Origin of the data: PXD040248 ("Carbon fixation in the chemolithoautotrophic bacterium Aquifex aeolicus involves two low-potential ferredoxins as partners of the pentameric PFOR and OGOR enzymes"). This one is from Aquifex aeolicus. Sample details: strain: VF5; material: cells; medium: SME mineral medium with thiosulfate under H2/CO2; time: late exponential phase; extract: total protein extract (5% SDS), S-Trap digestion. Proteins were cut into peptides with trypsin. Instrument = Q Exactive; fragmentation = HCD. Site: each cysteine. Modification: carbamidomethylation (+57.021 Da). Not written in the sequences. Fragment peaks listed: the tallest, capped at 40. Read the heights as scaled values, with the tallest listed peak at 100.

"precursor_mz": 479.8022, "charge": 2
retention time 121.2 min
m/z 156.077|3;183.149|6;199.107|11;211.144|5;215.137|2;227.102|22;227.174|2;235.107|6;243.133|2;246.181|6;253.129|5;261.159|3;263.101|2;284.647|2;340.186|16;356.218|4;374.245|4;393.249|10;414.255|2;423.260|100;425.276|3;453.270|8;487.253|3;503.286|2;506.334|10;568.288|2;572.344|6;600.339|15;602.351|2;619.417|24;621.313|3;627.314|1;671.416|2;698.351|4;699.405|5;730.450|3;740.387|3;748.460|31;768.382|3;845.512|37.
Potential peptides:
- IPEILFVK	0.99
Modifications: none
Chemical formula: C48H79N9O11
Calculated monoisotopic mass: 957.5899 Da
Mass error: -0.1 ppm
Matched intensity: 88%
Backbone bonds with an ion: 6 of 7
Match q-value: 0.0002
Organism: Aquifex aeolicus
Neutral mass: 957.590 Da
Specificity: one end was not made by the enzyme
Fragment ions: y2 +VK 246.181 | y3 +F 393.249 | y4 +L 506.334 | y5 +I 619.417 | y6 +E 748.460 | y7 +P 845.512 | y7^2 423.260 | b2 +IP 211.144 | b3 +E 340.186 | b4 +I 453.270 | y6-18 730.450 | y7-18^2 414.255 | a2 183.149 | a4 425.276 | int. PE-28 199.107 | int. EI-28 215.137 | int. PE 227.102 | int. IL 227.174 | int. EI 243.133 | int. LF 261.159 | int. EIL 356.218 | int. ILF 374.245 | int. EILF 503.286 | int. PEILF 600.339 | int. PEILFV 699.405